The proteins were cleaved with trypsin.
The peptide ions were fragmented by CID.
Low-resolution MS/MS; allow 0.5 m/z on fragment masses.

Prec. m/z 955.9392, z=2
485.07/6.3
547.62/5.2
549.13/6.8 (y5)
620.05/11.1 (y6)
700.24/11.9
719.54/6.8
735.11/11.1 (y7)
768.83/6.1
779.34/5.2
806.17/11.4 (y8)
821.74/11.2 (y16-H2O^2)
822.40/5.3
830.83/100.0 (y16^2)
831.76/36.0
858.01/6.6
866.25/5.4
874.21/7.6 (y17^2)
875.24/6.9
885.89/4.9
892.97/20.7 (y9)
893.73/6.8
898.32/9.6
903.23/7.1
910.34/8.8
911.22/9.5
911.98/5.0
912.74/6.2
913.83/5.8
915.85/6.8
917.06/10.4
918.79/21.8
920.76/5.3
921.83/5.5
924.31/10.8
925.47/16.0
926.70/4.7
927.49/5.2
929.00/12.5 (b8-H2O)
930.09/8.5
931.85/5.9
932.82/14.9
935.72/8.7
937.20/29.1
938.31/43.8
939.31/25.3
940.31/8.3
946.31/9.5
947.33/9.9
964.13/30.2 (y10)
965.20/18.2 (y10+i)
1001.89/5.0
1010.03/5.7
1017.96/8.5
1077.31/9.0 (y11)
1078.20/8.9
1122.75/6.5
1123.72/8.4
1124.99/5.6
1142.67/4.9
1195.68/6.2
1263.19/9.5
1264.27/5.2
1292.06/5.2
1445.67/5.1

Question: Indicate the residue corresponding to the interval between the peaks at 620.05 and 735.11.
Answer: A difference of 115.06 is observed; it matches aspartate (D), residue mass 115.03.

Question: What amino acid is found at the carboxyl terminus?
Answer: Arginine, i.e. R.

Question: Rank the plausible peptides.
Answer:
1) YSPNGEWIASADASGMVR: 99%

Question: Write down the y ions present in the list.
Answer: y5, y6, y7, y8, y9, y10, y11, y16 and y17.

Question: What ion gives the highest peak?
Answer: m/z 830.83 = y16^2; the last 16 residues (PNGEWIASADASGMVR), charge 2+.

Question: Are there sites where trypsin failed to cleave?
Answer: Missed sites: 0.